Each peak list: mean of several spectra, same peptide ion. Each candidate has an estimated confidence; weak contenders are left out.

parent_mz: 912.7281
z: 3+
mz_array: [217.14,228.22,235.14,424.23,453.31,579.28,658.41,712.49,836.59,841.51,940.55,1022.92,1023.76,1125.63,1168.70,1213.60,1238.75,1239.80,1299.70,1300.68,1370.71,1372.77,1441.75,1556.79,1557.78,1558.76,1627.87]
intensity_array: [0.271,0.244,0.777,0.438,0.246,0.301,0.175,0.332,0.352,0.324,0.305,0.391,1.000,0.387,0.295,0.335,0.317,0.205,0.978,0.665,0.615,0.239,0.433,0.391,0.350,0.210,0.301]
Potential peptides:
* M[+15.9949]SSEQIGC[+57.0215]SLADAASSC[+57.0215]EYTHFLR (very likely)
Modifications: oxidation on M1, carbamidomethylation on C8 and carbamidomethylation on C17; Matched intensity: 57%; Cleavages seen: 10 of 23
Annotated peaks:
* 1299.70 = y10
* 235.14 = b2
* 1300.68 = y10 M+1
* 1370.71 = y11
* 1441.75 = y12
* 1022.92 = y18++
* 1556.79 = y13
* 1125.63 = y8
* 836.59 = y6
* 1557.78 = y13 M+1
* 579.28 = b5
* 1627.87 = y14
* 217.14 = b2-H2O

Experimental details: The biological source of the sample is Zea mays. For these spectra the fragmentation method was HCD. MS2 resolution: low (0.5 m/z tolerance).